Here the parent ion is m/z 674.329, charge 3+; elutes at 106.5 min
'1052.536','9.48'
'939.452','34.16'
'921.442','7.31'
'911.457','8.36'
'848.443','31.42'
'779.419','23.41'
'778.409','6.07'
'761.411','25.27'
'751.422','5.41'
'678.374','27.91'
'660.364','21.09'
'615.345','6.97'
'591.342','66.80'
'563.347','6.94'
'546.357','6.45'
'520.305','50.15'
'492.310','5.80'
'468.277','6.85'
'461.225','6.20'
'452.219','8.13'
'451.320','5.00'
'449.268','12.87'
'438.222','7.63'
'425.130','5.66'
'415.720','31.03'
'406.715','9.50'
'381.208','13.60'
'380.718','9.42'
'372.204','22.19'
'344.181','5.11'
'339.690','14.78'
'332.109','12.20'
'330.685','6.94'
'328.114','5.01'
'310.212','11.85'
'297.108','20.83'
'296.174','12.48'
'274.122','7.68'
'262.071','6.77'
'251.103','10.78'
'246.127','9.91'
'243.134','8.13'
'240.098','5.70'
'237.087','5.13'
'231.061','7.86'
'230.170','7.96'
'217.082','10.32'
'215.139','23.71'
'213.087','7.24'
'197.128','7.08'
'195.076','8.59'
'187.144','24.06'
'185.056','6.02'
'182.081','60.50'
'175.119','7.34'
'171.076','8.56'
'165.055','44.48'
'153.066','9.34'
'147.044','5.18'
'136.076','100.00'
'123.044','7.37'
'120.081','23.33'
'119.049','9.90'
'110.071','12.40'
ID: (+304.21)-GSAASTC(+57.02)ILTIETDDY
Certainty: 99%
Next best: nothing close
Calculated mass: 2019.9631 Da | Source protein: Isoform 2 of Nexilin (NEXN, Q0ZGT2-2) | Location: 647-662 | Observed mass: 2019.965 Da
Annotation:
'1052.536','9.48' [b8]
'939.452','34.16' [b7]
'921.442','7.31' [b7-18]
'911.457','8.36' [a7]
'848.443','31.42' [?]
'779.419','23.41' [b6]
'778.409','6.07' [?]
'761.411','25.27' [b6-18]
'751.422','5.41' [a6]
'678.374','27.91' [b5]
'660.364','21.09' [b5-18]
'615.345','6.97' [?]
'591.342','66.80' [b4]
'563.347','6.94' [a4]
'546.357','6.45' [?]
'520.305','50.15' [b3]
'492.310','5.80' [a3]
'468.277','6.85' [?]
'461.225','6.20' [?]
'452.219','8.13' [?]
'451.320','5.00' [?]
'449.268','12.87' [b2]
'438.222','7.63' [?]
'425.130','5.66' [?]
'415.720','31.03' [?]
'406.715','9.50' [?]
'381.208','13.60' [?]
'380.718','9.42' [?]
'372.204','22.19' [?]
'344.181','5.11' [internal TIE]
'339.690','14.78' [?]
'332.109','12.20' [internal TDD]
'330.685','6.94' [?]
'328.114','5.01' [?]
'310.212','11.85' [?]
'297.108','20.83' [y2]
'296.174','12.48' [?]
'274.122','7.68' [internal C(+57.02)I]
'262.071','6.77' [?]
'251.103','10.78' [?]
'246.127','9.91' [internal C(+57.02)I-28]
'243.134','8.13' [internal IE]
'240.098','5.70' [?]
'237.087','5.13' [?]
'231.061','7.86' [internal DD]
'230.170','7.96' [?]
'217.082','10.32' [internal TD]
'215.139','23.71' [internal LT]
'213.087','7.24' [?]
'197.128','7.08' [internal LT-18]
'195.076','8.59' [?]
'187.144','24.06' [internal LT-28]
'185.056','6.02' [?]
'182.081','60.50' [y1]
'175.119','7.34' [?]
'171.076','8.56' [?]
'165.055','44.48' [?]
'153.066','9.34' [?]
'147.044','5.18' [?]
'136.076','100.00' [imm. Y]
'123.044','7.37' [?]
'120.081','23.33' [?]
'119.049','9.90' [?]
'110.071','12.40' [?]

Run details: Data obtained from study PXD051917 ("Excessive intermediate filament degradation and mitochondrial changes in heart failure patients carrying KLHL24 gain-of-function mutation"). The sample originates from Homo sapiens. The protein sample was treated with trypsin for digestion. MS2 spectra: HCD, acquired on Orbitrap Exploris 480.